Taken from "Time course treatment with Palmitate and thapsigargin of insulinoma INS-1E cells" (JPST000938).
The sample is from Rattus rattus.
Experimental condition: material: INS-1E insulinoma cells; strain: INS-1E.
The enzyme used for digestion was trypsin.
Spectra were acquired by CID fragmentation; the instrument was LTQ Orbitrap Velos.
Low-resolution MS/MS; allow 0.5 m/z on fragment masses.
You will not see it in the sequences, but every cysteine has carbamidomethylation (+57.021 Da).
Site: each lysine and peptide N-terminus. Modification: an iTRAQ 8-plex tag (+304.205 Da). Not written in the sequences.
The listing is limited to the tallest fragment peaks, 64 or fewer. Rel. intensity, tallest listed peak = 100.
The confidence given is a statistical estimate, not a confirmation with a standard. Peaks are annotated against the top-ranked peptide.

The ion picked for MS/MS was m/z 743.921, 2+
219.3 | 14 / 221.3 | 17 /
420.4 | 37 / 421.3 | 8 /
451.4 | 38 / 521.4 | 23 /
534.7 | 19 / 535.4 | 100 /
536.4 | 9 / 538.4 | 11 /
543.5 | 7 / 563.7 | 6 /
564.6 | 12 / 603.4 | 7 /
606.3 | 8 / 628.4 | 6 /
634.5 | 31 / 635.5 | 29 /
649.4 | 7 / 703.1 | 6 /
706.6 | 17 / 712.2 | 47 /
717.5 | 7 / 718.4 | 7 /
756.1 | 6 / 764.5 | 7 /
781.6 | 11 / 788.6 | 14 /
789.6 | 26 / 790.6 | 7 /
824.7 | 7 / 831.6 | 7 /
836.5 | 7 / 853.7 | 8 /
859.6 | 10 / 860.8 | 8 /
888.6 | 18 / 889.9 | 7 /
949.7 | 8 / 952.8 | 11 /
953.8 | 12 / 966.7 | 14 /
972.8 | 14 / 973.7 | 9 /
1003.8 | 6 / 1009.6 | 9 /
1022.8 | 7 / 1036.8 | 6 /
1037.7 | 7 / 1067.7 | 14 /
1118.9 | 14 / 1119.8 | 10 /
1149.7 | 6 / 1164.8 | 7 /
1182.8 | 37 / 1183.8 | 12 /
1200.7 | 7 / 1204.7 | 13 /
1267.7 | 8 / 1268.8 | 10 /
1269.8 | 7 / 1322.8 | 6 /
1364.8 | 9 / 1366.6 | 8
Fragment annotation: {"y1": 451.4, "y2": 564.6, "y3": 635.5, "y4": 706.6, "y5": 853.7, "y6": 952.8, "y7": 1067.7, "y7++": 534.7, "b1": 420.4, "b2": 535.4, "b3": 634.5, "b4": 781.6, "b7": 1036.8, "a3": 606.3, "b1 13C": 421.3, "b2 13C": 536.4}
Rank 1: DDVM(ox)AALK
ID confidence: 99%
Not ruled out: none
Chemical formula: C50[13C]14H111N15[15N]2O20S; Explained intensity: 40%; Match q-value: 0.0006; Order not shown by the fragments: none